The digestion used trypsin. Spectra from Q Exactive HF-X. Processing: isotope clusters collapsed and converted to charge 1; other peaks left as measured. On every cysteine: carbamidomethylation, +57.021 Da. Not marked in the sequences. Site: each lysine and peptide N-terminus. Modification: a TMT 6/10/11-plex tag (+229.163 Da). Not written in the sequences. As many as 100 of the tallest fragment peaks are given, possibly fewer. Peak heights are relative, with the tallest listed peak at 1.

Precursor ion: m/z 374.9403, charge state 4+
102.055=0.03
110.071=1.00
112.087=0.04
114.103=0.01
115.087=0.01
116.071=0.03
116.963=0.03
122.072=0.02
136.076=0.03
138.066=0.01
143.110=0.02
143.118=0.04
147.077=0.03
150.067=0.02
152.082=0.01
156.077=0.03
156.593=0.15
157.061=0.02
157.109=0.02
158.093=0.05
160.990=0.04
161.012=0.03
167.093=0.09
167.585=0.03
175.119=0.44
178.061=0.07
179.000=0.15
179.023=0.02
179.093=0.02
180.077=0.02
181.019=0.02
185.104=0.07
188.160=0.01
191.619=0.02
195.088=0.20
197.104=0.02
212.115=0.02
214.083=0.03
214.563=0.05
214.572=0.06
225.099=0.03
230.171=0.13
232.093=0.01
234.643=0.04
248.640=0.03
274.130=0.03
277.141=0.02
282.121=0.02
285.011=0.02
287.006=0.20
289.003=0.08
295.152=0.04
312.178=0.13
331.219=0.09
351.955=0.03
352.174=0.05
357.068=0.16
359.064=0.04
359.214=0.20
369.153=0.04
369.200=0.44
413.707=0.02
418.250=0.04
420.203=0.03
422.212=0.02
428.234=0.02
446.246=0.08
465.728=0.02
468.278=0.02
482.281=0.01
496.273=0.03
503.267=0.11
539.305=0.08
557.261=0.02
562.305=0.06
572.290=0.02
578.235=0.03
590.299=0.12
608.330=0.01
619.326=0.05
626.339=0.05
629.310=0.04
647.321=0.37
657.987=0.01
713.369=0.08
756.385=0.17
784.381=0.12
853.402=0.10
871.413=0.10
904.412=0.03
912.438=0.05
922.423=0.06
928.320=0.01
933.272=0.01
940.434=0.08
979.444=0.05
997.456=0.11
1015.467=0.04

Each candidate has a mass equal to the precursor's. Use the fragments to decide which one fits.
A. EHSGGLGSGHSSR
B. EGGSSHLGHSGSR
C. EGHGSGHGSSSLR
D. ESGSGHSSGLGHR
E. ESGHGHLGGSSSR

Answer: D
Matched b and y ions: 4 for A, 5 for B, 2 for C, 17 for D and 4 for E.

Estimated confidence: very high, 99%
Peaks accounted for: imm E at 102.055; imm H at 110.071; imm R-17 at 112.087; y2^2+ at 156.593; y1-18 at 157.109; y1-17 at 158.093; internal GH-28 at 167.093; y1 at 175.119; y3^2+ at 185.104; internal GH at 195.088; internal HS-28 at 197.104; internal SGS-18 at 214.083; internal HS at 225.099; tag ion at 230.171; internal SGS at 232.093; internal SGH at 282.121; y2-17 at 295.152; y2 at 312.178; a1 at 331.219; y3-17 at 352.174; b1 at 359.214; internal SGHS at 369.153; y3 at 369.200; a2 at 418.250; b2-18 at 428.234; b2 at 446.246; y4 at 482.281; b3 at 503.267; y5 at 539.305; a4 at 562.305; b4-18 at 572.290; b4 at 590.299; y6-18 at 608.330; a5 at 619.326; y6 at 626.339; b5-18 at 629.310; b5 at 647.321; y7 at 713.369; a6 at 756.385; b6 at 784.381; b7-18 at 853.402; b7 at 871.413; b8-18 at 940.434; b9-18 at 997.456; b9 at 1015.467